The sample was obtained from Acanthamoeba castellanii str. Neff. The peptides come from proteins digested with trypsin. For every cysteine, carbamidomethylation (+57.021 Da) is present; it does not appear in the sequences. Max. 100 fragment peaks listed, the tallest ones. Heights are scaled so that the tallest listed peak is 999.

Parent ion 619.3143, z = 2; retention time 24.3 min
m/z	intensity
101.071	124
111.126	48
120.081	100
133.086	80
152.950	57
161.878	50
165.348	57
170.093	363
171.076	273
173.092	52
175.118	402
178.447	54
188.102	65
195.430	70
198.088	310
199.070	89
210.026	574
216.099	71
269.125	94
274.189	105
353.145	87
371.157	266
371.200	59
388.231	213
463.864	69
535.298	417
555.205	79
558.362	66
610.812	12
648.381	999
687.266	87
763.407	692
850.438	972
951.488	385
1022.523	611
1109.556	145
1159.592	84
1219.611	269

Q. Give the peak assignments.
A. 175.118 y1, 274.189 y2, 388.231 y3, 535.298 y4, 648.381 y5, 763.407 y6, 850.438 y7, 951.488 y8, 1022.523 y9, 1109.556 y10, 216.099 b2, 371.200 y3-NH3, 198.088 b2-H2O, 199.070 b2-NH3, 269.125 b3-H2O, 371.157 b4-NH3, 101.071 a1, 188.102 a2, 173.092 internal AT, 120.081 imm. F

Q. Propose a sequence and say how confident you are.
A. {"QSATSDLFNVR": "99%"}

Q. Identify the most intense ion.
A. The peak at m/z 648.381 is assigned to y5, which represents the last 5 residues (LFNVR), charge 1+.

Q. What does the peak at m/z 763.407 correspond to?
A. m/z 763.407 represents y6, namely the last 6 residues (DLFNVR), charge 1+.